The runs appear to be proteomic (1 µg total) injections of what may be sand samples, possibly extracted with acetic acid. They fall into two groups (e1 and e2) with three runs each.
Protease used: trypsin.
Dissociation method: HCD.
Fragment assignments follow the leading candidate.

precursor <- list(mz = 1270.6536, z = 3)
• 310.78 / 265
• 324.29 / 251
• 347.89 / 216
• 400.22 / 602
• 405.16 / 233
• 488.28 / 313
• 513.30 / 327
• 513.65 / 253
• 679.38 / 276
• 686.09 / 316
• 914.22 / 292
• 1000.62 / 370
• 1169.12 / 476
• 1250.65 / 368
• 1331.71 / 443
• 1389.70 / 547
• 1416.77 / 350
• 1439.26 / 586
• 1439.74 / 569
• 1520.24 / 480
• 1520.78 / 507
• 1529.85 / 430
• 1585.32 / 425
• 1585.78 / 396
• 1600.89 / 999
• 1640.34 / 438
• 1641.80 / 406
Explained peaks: y4 = 488.28; y13 = 1416.77; y14 = 1529.85; y15 = 1600.89; y23++ = 1169.12; y24++ = 1250.65; y26++ = 1389.70; y27++ = 1439.26; y28++ = 1520.78; y29++ = 1585.32; b4 = 400.22; b5 = 513.30; y30-H2O++ = 1640.34
Shortlist:
* AISQIQEYVDYYGGSGVQ[Deamidated]HIALNTSDIITAIEALR [0.80]
Measured neutral mass: 3808.939 Da